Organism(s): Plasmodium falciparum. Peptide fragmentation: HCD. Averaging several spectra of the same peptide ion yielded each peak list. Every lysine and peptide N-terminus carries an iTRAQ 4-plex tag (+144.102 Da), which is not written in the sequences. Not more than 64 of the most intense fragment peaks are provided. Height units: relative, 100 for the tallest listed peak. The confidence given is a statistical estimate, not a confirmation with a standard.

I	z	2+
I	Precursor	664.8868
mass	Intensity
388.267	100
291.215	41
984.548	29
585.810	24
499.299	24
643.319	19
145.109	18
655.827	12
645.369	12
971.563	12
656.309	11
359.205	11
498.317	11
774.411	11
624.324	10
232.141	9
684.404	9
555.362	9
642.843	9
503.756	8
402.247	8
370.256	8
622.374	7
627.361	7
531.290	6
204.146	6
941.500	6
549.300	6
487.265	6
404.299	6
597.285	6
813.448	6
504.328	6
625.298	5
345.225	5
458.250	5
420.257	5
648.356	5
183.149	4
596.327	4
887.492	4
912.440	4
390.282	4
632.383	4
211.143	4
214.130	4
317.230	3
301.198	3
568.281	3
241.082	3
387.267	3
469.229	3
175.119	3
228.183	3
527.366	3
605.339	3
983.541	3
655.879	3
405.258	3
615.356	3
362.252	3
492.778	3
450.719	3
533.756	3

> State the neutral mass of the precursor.
Neutral mass = 2 × (m/z − 1.00728) = 1327.759 Da.

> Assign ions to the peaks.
{"145.11": "whole tag", "183.15": "int LP-CO", "204.15": "a(1)", "211.14": "int LP", "232.14": "b(1)", "291.22": "y(1)", "317.23": "a(2)", "345.23": "b(2)", "370.26": "y(2)-H2O", "388.27": "y(2)", "469.23": "int PIEE", "492.78": "y(7)²⁺", "498.32": "y(3)-H2O", "499.30": "y(3)-NH3", "527.37": "a(4)", "555.36": "b(4)", "597.29": "int PIEEQ", "627.36": "y(4)-H2O", "645.37": "y(4)", "655.88": "precursor-H2O²⁺", "684.40": "b(5)", "774.41": "y(5)", "813.45": "b(6)", "887.49": "y(6)", "941.50": "b(7)", "984.55": "y(7)"}

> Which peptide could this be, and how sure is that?
- SLPIEEQPK - very strong, 99%

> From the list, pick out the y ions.
y1, y2, y4, y5, y6 and y7.

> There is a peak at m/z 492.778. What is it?
What appears at m/z 492.778 is y(7)²⁺, namely the last 7 residues (PIEEQPK), charge 2+.

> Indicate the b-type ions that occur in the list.
b1, b2, b4, b5, b6 and b7.